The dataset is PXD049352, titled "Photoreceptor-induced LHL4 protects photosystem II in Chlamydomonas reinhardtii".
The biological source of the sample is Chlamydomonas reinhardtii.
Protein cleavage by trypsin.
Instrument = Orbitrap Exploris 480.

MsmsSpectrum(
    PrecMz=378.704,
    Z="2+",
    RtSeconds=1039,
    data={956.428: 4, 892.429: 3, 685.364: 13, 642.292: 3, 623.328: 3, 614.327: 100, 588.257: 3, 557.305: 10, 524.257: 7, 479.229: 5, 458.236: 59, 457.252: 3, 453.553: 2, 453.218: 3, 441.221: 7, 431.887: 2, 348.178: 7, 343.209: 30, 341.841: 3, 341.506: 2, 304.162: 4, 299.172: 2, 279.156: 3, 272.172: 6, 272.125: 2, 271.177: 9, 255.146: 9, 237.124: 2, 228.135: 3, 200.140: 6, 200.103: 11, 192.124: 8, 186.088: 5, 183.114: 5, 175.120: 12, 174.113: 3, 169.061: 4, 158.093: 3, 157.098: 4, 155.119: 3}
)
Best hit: AAGVDAPR - 0.99
Monoisotopic mass: 755.3926 Da; Matched intensity: 74%; Protein: RCK N-terminal domain-containing protein (CHLRE_16g687450v5, A0A2K3CUL6); Neutral mass: 755.393 Da; Residues whose order the peaks leave open: none
Ions assigned:
ion	m/z
y6+	614.327
y4+	458.236
y3+	343.209
y7+	685.364
y1+	175.120
b3+	200.103
y5+	557.305
a4+	271.177
y2-NH3+	255.146
y2+	272.172
int GV	157.098
int AGV	228.135
y1-NH3+	158.093
y5++	279.156
b4+	299.172
int GVD	272.125